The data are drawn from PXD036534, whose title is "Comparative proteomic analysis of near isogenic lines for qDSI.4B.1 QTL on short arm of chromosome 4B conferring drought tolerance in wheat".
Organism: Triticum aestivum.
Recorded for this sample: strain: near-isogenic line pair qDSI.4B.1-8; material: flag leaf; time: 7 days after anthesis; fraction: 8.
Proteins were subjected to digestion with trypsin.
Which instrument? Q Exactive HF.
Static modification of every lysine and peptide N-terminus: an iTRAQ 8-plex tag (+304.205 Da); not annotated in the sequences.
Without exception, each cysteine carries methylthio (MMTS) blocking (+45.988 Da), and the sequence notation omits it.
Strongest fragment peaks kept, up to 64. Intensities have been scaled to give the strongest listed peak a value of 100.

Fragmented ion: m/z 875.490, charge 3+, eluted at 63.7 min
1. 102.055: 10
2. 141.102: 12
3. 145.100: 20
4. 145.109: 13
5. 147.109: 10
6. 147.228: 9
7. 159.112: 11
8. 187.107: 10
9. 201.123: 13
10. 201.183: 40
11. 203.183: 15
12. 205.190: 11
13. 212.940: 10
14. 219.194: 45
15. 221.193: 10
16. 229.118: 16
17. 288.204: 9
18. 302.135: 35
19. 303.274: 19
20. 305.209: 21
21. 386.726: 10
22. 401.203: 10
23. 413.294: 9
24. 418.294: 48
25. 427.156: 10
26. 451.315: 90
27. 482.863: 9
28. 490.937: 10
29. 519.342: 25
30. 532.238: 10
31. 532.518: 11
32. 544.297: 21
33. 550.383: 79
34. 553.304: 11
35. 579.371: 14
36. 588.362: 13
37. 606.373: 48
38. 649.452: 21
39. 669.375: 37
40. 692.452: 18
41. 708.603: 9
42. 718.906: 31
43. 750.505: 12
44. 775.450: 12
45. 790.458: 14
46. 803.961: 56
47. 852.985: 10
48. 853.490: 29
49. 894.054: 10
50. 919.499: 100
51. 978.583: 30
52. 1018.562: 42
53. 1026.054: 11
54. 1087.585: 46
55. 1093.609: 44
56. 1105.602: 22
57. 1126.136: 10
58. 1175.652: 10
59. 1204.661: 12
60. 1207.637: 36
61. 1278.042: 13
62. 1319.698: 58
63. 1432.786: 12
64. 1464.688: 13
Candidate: LTSPSEVSVDLVDGGNTVVK
Certainty: 99%
PTMs: only the fixed ones
Chemical formula: C100[13C]14H194N28[15N]2O39
Intensity explained: 59%
Bonds covered: 16 of 19
Observed mass: 2623.448 Da
Fragment assignments:
| m/z | ion |
|---|---|
| 102.055 | immonium E |
| 159.112 | int. VS-CO |
| 187.107 | int. VS |
| 201.123 | int. TV |
| 229.118 | int. EV |
| 302.135 | int. SVD |
| 305.209 | tag ion |
| 401.203 | int. VSVD |
| 418.294 | b1+ |
| 451.315 | y1+ |
| 519.342 | b2+ |
| 550.383 | y2+ |
| 588.362 | b3-H2O+ |
| 606.373 | b3+ |
| 649.452 | y3+ |
| 750.505 | y4+ |
| 790.458 | b5+ |
| 853.490 | y14++ |
| 919.499 | b6+ |
| 978.583 | y7+ |
| 1018.562 | b7+ |
| 1087.585 | b8-H2O+ |
| 1093.609 | y8+ |
| 1105.602 | b8+ |
| 1175.652 | y9-NH3+ |
| 1204.661 | b9+ |
| 1319.698 | b10+ |
| 1432.786 | b11+ |